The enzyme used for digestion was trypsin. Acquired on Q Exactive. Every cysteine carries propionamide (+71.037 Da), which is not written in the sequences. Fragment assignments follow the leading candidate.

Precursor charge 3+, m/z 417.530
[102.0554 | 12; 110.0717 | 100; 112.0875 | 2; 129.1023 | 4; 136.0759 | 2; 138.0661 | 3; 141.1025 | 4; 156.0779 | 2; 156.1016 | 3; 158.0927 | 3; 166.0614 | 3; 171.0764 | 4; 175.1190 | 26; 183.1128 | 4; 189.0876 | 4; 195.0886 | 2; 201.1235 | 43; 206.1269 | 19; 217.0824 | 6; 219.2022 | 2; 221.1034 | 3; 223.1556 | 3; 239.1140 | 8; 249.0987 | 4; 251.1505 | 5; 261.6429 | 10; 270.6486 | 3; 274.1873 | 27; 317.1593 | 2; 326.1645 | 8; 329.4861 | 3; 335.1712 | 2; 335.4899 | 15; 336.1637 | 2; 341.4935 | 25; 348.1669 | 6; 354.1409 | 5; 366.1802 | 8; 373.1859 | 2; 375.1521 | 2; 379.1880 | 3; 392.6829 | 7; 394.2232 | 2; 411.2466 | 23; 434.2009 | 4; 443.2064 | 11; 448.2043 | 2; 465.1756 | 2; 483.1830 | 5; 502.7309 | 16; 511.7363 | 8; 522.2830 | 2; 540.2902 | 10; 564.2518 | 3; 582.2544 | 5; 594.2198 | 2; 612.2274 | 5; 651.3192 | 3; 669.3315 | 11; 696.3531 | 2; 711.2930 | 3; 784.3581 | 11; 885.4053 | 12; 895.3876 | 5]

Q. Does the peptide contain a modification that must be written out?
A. No, none.

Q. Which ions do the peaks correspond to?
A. 102.0554 -> imm(E); 110.0717 -> imm(H); 112.0875 -> imm(R-NH3); 158.0927 -> y1-NH3; 175.1190 -> y1; 189.0876 -> internal TD-CO; 201.1235 -> a2; 206.1269 -> y3++; 217.0824 -> internal TD; 221.1034 -> internal HT-H2O; 223.1556 -> internal LH-CO; 239.1140 -> internal HT; 251.1505 -> internal LH; 261.6429 -> y4-H2O++; 270.6486 -> y4++; 274.1873 -> y2; 326.1645 -> y5-H2O++; 335.1712 -> y5++; 341.4935 -> y8+++; 348.1669 -> b3-H2O; 354.1409 -> internal HTD; 366.1802 -> b3; 379.1880 -> y9+++; 392.6829 -> y6++; 394.2232 -> y3-NH3; 411.2466 -> y3; 434.2009 -> y7-H2O++; 443.2064 -> y7++; 483.1830 -> internal HTDE; 502.7309 -> y8-H2O++; 511.7363 -> y8++; 522.2830 -> y4-H2O; 540.2902 -> y4; 582.2544 -> b5; 651.3192 -> y5-H2O; 669.3315 -> y5; 711.2930 -> b6; 784.3581 -> y6; 885.4053 -> y7

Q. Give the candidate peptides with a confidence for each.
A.
* DLHTDEEHVR	99%